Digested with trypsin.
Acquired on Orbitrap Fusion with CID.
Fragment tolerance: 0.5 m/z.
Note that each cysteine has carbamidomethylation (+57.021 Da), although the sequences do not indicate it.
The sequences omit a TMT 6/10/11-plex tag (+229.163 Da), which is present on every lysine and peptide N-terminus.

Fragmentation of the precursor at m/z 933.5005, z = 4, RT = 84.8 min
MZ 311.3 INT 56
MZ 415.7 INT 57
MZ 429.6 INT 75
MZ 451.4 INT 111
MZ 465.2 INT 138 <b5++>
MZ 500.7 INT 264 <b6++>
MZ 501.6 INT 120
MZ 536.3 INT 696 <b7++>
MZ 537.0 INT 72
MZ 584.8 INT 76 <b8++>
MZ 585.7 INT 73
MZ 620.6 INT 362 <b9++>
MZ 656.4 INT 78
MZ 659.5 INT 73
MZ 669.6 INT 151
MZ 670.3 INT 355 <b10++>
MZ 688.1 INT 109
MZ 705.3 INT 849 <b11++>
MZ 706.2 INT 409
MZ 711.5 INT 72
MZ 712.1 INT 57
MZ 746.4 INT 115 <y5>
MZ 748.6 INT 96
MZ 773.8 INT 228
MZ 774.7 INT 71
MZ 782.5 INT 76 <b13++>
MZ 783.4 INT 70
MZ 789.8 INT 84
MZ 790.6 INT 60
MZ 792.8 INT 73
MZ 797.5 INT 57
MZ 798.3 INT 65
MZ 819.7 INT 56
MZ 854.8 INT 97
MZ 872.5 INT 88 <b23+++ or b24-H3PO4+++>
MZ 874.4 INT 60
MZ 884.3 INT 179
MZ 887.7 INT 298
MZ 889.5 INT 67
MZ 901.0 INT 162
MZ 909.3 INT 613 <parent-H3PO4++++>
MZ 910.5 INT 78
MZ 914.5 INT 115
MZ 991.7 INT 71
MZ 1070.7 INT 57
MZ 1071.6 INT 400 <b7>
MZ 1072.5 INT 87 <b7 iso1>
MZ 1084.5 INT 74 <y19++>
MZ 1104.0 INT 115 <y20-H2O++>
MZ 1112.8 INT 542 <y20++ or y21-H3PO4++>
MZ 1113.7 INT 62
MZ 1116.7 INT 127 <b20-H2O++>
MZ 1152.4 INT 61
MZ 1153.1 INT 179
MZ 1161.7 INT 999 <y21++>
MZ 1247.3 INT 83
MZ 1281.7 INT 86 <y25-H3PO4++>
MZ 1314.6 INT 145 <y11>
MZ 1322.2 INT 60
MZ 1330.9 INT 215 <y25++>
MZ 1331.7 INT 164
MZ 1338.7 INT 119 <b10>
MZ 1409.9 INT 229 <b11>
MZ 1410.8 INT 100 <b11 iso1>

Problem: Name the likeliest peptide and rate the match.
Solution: KAEAAAAPAVAPGPAQPGHVS(ph)PTPATTSPGEK
Certainty: high
Could also be: KAEAAAAPAVAPGPAQPGHVSPT(ph)PATTSPGEK (very low)

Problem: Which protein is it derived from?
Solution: Numb-like protein (Numbl, O08919), residues 243 to 274.

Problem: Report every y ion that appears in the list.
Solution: y5, y11, y19, y21 and y25.

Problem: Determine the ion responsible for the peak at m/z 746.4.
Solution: m/z 746.4 is assigned as y5, that is, the last 5 residues (SPGEK), charge 1+.